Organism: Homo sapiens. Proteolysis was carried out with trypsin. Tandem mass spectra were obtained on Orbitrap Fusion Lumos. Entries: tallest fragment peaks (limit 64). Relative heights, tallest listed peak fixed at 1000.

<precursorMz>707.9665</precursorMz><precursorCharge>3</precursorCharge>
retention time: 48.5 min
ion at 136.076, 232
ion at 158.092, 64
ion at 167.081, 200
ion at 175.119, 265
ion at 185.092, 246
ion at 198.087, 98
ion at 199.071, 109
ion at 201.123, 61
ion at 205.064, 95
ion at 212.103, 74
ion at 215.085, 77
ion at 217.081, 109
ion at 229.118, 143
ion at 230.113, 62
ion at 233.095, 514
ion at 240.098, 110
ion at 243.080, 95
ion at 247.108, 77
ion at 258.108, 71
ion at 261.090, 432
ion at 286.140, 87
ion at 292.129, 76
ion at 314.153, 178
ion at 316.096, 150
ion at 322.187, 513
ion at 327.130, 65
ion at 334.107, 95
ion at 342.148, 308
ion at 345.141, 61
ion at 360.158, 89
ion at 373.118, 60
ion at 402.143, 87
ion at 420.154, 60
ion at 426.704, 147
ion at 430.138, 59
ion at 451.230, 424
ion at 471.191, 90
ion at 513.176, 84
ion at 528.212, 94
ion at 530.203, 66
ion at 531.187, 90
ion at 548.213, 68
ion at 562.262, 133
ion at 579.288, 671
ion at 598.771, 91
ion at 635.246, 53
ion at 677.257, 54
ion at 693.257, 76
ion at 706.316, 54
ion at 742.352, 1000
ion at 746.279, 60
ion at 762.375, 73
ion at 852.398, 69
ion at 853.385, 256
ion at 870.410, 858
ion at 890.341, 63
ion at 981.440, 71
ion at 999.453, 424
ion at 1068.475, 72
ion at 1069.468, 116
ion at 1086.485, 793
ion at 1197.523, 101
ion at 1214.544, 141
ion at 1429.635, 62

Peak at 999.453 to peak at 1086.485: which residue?
The two peaks differ by 87.032; this matches serine (S), residue mass 87.032.

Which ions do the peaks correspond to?
* 175.119 = y_1
* 322.187 = y_2
* 451.230 = y_3
* 579.288 = y_4
* 742.352 = y_5
* 870.410 = y_6
* 999.453 = y_7
* 1086.485 = y_8
* 1214.544 = y_9
* 1429.635 = y_12
* 261.090 = b_2
* 360.158 = b_3
* 693.257 = b_6
* 158.092 = y_1-NH3
* 562.262 = y_4-NH3
* 852.398 = y_6-H2O
* 853.385 = y_6-NH3
* 426.704 = y_6-H2O 2+
* 981.440 = y_7-H2O
* 1068.475 = y_8-H2O
* 1069.468 = y_8-NH3
* 1197.523 = y_9-NH3
* 598.771 = y_9-H2O 2+
* 706.316 = y_12-H2O 2+
* 243.080 = b_2-H2O
* 342.148 = b_3-H2O
* 471.191 = b_4-H2O
* 528.212 = b_5-H2O
* 890.341 = b_9-H2O
* 233.095 = a_2
* 199.071 = int(SE-H2O)
* 201.123 = int(VE-CO)
* 205.064 = int(GM[Oxidation])
* 212.103 = int(TQ-H2O)
* 217.081 = int(SE)
* 229.118 = int(VE)
* 230.113 = int(TQ)
* 240.098 = int(EQ-H2O)
* 258.108 = int(EQ)
* 286.140 = int(VEG)
* 292.129 = int(QY)
* 316.096 = int(EGM[Oxidation]-H2O)
* 327.130 = int(QSE-H2O)
* 334.107 = int(EGM[Oxidation])
* 345.141 = int(QSE)
* 136.076 = immonium Y

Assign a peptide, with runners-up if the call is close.
EMVEGM[Oxidation]GGTQSEQYQEFR - near certain

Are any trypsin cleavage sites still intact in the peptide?
Count: 0.

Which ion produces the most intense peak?
What appears at m/z 742.352 is y_5, namely the last 5 residues (YQEFR), charge 1+.

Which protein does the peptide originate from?
Phosphatidylinositol 3-kinase catalytic subunit type 3 (PIK3C3, Q8NEB9), residues 782 to 799.

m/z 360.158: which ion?
m/z 360.158 is labelled b_3, which refers to the first 3 residues (EMV), charge 1+.